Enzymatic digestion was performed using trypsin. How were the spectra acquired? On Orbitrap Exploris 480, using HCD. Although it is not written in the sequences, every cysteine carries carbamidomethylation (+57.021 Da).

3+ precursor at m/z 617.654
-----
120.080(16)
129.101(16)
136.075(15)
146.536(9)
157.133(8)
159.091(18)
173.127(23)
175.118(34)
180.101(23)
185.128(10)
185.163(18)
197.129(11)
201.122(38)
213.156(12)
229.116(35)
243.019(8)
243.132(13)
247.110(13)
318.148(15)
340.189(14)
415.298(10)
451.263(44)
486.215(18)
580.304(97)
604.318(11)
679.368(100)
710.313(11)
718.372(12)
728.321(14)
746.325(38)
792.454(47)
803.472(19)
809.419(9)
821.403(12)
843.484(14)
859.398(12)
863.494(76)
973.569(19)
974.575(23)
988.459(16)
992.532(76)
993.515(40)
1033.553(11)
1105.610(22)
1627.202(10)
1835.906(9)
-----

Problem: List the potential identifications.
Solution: IDSTSNQLEALVEIYR (prob. 0.99)

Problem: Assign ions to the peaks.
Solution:
- Y immonium, 136.075
- int AL-CO, 157.133
- y1, 175.118
- int AL, 185.128
- int LV-CO, 185.163
- a2, 201.122
- int LV, 213.156
- b2, 229.116
- int LE, 243.132
- y5++, 340.189
- y3, 451.263
- b5-H2O, 486.215
- y4, 580.304
- y5, 679.368
- b7-H2O, 728.321
- b7, 746.325
- y6, 792.454
- b8, 859.398
- y7, 863.494
- b9, 988.459
- y8, 992.532
- y9, 1105.610

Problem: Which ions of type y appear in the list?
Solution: y1, y3, y4, y5, y6, y7, y8 and y9.

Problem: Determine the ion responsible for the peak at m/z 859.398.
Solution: The annotation at m/z 859.398 is b8, which stands for the first 8 residues (IDSTSNQL), charge 1+.